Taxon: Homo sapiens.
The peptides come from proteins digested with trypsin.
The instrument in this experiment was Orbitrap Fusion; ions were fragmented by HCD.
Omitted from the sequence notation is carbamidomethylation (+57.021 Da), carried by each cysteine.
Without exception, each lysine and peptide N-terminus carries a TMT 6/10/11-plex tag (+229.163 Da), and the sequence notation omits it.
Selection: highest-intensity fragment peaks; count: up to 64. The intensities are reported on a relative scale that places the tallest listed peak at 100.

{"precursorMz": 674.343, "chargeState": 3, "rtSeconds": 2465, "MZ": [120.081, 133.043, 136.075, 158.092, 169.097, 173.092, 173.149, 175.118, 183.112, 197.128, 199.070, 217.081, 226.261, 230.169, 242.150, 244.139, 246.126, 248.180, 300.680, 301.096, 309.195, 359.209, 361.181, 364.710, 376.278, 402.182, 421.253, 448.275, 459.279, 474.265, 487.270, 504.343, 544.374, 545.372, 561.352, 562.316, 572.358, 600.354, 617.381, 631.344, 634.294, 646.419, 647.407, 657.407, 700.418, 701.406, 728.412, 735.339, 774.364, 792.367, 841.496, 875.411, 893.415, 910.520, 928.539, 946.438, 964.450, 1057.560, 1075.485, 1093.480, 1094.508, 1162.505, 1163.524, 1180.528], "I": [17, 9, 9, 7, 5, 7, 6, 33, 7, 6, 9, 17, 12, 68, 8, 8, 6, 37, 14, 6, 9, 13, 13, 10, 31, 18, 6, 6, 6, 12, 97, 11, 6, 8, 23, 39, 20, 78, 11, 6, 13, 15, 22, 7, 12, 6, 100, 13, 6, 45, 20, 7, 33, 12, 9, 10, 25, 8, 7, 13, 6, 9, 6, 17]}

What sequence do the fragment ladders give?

Since the precursor at m/z 674.343 has charge 3+, its neutral mass is 2020.007 Da.

y series from the C-terminal end, starting value H2O + H+ (19.018):
y1 175.118: +156.100 = R
y ion 361.181: +186.063 = a gap (could be W, or A + D, or E + G, in either order)
y ion 474.265: +113.084 = L/I
y ion 634.294: +160.029 = C(+57.02)
y ion 735.339: +101.045 = T
y ion 792.367: +57.028 = G
y ion 893.415: +101.048 = T
y ion 964.450: +71.035 = A
y ion 1093.480: +129.030 = E
y ion 1180.528: +87.048 = S
Final y -> MH+: 840.49 = a gap, not read here

Stepping through the b ions from the N-terminus, beginning from a proton (1.007):
b1 359.209: +358.202 = E with the terminal +229.16
b2 487.270: +128.061 = Q
b3 600.354: +113.084 = L/I
b4 728.412: +128.058 = Q
b5 841.496: +113.084 = L/I
b6 928.539: +87.043 = S

What the steps support is EQLQLSEATGTCL[186.063 Da]R; they leave the rest open. Read L as L or I.

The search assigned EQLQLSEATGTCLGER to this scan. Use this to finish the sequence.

- GE: calculated 186.064, observed 186.063
Whole peptide: calculated 2020.010 Da, measured 2020.007.

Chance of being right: 99%
Fragment ions: 728.412: b4+, 487.270: b2+, 600.354: b3+, 230.169: tag ion, 792.367: y7+, 175.118: y1+, 893.415: y8+, 964.450: y9+, 572.358: a3+, 841.496: b5+, 1180.528: y11+, 217.081: SE internal, 359.209: b1+, 1093.480: y10+, 634.294: y5+, 735.339: y6+, 361.181: y3+, 910.520: b6-H2O+, 700.418: a4+, 474.265: y4+, 946.438: y9-H2O+, 928.539: b6+, 199.070: SE-H2O internal, 1162.505: y11-H2O+, 133.043: immonium C(cam), 242.150: QL internal, 1057.560: b7+, 158.092: y1-NH3+, 875.411: y8-H2O+, 1075.485: y10-H2O+, 173.092: AT internal, 774.364: y7-H2O+, 459.279: a2+